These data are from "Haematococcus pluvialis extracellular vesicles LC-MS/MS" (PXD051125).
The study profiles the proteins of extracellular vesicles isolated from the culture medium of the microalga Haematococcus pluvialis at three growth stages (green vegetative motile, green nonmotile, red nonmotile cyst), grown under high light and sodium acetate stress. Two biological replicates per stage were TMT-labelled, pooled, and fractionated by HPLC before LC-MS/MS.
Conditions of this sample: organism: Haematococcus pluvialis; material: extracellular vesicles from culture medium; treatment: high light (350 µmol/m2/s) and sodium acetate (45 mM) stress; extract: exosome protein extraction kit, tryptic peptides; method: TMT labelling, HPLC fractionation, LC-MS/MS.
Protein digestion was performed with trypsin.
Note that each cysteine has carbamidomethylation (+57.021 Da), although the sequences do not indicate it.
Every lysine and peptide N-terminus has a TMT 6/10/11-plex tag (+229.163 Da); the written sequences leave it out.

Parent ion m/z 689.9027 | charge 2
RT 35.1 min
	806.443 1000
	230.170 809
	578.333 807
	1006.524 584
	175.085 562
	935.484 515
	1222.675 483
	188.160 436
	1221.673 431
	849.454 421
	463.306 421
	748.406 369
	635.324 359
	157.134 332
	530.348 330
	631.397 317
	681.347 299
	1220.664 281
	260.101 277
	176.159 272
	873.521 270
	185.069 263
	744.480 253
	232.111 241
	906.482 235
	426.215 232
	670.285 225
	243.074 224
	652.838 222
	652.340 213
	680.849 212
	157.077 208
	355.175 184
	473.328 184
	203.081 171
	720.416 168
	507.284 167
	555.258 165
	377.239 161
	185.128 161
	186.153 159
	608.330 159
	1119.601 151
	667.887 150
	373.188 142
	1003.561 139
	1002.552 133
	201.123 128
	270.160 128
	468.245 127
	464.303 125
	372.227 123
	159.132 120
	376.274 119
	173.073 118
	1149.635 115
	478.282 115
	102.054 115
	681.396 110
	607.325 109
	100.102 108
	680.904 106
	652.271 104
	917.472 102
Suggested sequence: FEELTGPK, probability 99%
Elemental formula: C58[13C]8H105N11[15N]2O18
Matched intensity: 29%
Bond coverage: 7 of 7
Residues whose order the peaks leave open: none
Peaks accounted for:
376.274,y1
473.328,y2
530.348,y3
631.397,y4
744.480,y5
873.521,y6
1002.552,y7
377.239,b1
635.324,b3
748.406,b4
849.454,b5
906.482,b6
478.282,a2
607.325,a3
720.416,a4
680.904,precursor-H2O²⁺
681.396,precursor-NH3²⁺
102.054,imm E
230.170,cleaved tag
1003.561,y7 iso1